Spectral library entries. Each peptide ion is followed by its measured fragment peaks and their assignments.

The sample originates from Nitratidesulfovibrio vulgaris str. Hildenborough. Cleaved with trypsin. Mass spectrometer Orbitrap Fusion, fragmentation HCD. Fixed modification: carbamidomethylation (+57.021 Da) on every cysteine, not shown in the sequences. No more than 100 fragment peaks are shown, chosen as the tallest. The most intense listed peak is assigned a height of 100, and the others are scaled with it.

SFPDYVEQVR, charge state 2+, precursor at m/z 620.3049
{120.081, 100} <imm. F>|{1005.504, 88} <y8>|{793.424, 77} <y6>|{267.150, 76}|{503.256, 72} <y8 2+>|{908.451, 71} <y7>|{900.446, 69}|{945.541, 68}
{207.114, 64} <a2>|{716.433, 57}|{173.482, 56}|{1013.529, 54}|{213.088, 50}|{227.176, 46}|{531.290, 37} <y4>|{199.181, 34}
{1026.529, 32}|{630.357, 32} <y5>|{829.410, 32}|{295.145, 21}|{844.499, 21}|{470.310, 20}|{376.151, 20} <internal-PDY>|{826.413, 18}
{418.268, 16}|{534.305, 15}|{645.395, 15}|{175.120, 14} <y1>|{599.356, 14}|{230.114, 13}|{517.337, 13}|{714.381, 13}
{1127.577, 12}|{136.076, 12} <imm. Y>|{402.245, 10} <y3>|{306.184, 10}|{173.473, 9}|{317.219, 7}|{827.468, 7}|{602.824, 7}
{429.214, 7}|{537.802, 7}|{147.113, 6}|{284.162, 6}|{187.145, 6}|{663.350, 5}|{274.187, 5} <y2>|{120.077, 5}
{130.087, 5}|{162.092, 5}|{185.093, 5}|{494.253, 5} <y8-H2O 2+>|{235.109, 5} <b2>|{825.490, 5}|{799.448, 5}|{510.268, 5}
{447.225, 4}|{157.134, 4}|{123.033, 4}|{1092.612, 4}|{340.261, 4}|{413.745, 4}|{119.082, 4}|{457.207, 4}
{906.510, 4}|{110.451, 4}|{475.221, 4} <internal-PDYV>|{189.452, 4}|{101.071, 4} <imm. Q>|{189.643, 4}|{165.849, 4}|{201.123, 4}
{218.745, 4}|{244.167, 4}|{122.949, 4}|{441.808, 4}|{255.131, 4}|{130.030, 4}|{246.182, 4}|{492.218, 4}
{146.431, 4}|{301.469, 4}|{588.348, 4}|{218.733, 4}|{155.727, 4}|{165.884, 4}|{361.857, 4}|{165.961, 3}
{276.851, 3}|{146.361, 3}|{398.538, 3}|{116.502, 3}|{155.714, 3}|{189.652, 3}|{177.037, 3}|{137.933, 3}
{388.268, 3}|{165.804, 3}|{185.129, 3}|{943.832, 3}
Estimated probability: 0.99

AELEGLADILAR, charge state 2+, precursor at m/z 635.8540
{828.498, 100} <y8>|{173.476, 74}|{201.088, 61} <b2>|{957.541, 60} <y9>|{658.392, 58} <y6>|{1070.625, 29} <y10>|{173.093, 28} <a2>|{173.485, 26}
{587.354, 22} <y5>|{472.326, 22} <y4>|{243.135, 19} <internal-EL>|{314.172, 18} <b3>|{771.477, 15} <y7>|{215.140, 8} <internal-EL-CO>|{939.524, 7} <y9-H2O>|{227.177, 7} <internal-IL>
{104.381, 6}|{397.039, 6}|{129.696, 6}|{175.119, 6} <y1>|{202.559, 6}|{620.056, 6}|{176.387, 5}|{129.639, 5}
{145.836, 5}|{122.589, 5}|{202.571, 5}|{115.969, 5}|{202.658, 5}|{137.439, 5}|{1044.605, 5}|{137.383, 5}
{104.385, 5}|{202.480, 5}|{234.833, 5}|{253.957, 5}|{176.461, 5}|{776.441, 5}|{300.074, 5}|{165.201, 5}
{165.261, 5}|{415.187, 5}|{300.157, 5} <internal-LEG>|{300.219, 5}|{137.338, 4}|{694.584, 4}|{835.606, 4}|{254.089, 4}
{109.946, 4}|{810.280, 4}|{202.082, 4}|{300.321, 4}|{155.151, 4}|{427.671, 4}|{176.367, 4}|{116.051, 4}
{492.452, 4}|{110.022, 4}|{129.604, 4}|{155.092, 4}|{1095.552, 4}|{202.456, 4}|{176.532, 4}|{254.226, 4}
{122.500, 4}|{109.950, 4}|{399.872, 4}|{275.704, 4}|{275.861, 4}|{109.978, 4}|{217.841, 4}|{155.159, 4}
{328.287, 4}|{115.973, 4}|{129.644, 4}|{153.816, 4}|{450.998, 4}|{122.537, 4}|{273.121, 4}|{122.504, 4}
{260.822, 4}|{188.977, 4}|{234.921, 4}|{188.920, 4}|{122.543, 4}|{129.684, 4}|{188.759, 4}|{122.549, 4}
{145.897, 4}|{116.008, 4}|{235.044, 4}|{129.103, 4}|{129.689, 4}|{246.156, 3} <y2>|{129.580, 3}|{237.297, 3}
{110.028, 3}|{122.474, 3}|{137.308, 3}|{104.360, 3}
Estimated probability: 0.99

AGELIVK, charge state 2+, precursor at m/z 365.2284
{173.483, 100}|{147.113, 59} <y1>|{300.156, 58} <internal-GEL>|{129.103, 49} <y1-H2O>|{246.183, 48} <y2>|{129.067, 40} <b2>|{101.071, 35} <a2>|{187.072, 33}
{173.473, 31}|{175.120, 28}|{359.267, 28} <y3>|{102.055, 17} <imm. E>|{413.240, 17} <internal-GELI>|{658.418, 17} <y6>|{130.087, 17} <y1-NH3>|{199.182, 15}
{203.806, 15}|{258.110, 14} <b3>|{136.077, 13}|{138.222, 12}|{243.135, 12}|{227.176, 12}|{255.647, 11}|{120.081, 11}
{288.204, 11}|{116.822, 11}|{203.782, 11}|{529.349, 11}|{130.440, 10}|{123.294, 10}|{156.035, 10}|{330.110, 10}
{155.082, 10}|{401.287, 10}|{177.595, 10}|{166.265, 10}|{219.147, 10}|{302.310, 9}|{177.709, 9}|{302.139, 9}
{255.866, 9}|{655.457, 9}|{105.145, 9}|{203.962, 9}|{562.244, 9}|{177.670, 9}|{116.696, 9}|{472.354, 9} <y4>
{130.435, 9}|{143.119, 9}|{213.160, 9}|{255.735, 9}|{219.184, 9}|{219.254, 8}|{362.510, 8}|{330.263, 8}
{190.057, 8}|{255.965, 8}|{146.726, 8}|{177.558, 8}|{258.159, 8}|{130.533, 8}|{105.037, 7}|{272.161, 7}
{219.360, 7}|{105.041, 7}|{123.346, 7}|{177.680, 7}|{189.970, 7}|{337.214, 7}|{330.083, 7}|{189.999, 7}
{105.098, 7}|{224.383, 7}|{156.185, 7}|{146.795, 7}|{277.679, 7}|{110.769, 7}|{116.766, 7}|{105.069, 7}
{255.753, 7}|{177.543, 7}|{110.714, 6}|{166.256, 6}|{166.422, 6}|{198.232, 6}|{110.700, 6}|{105.107, 6}
{156.154, 6}|{105.057, 6}|{105.157, 6}|{105.264, 5}|{100.606, 4}
Estimated probability: 0.99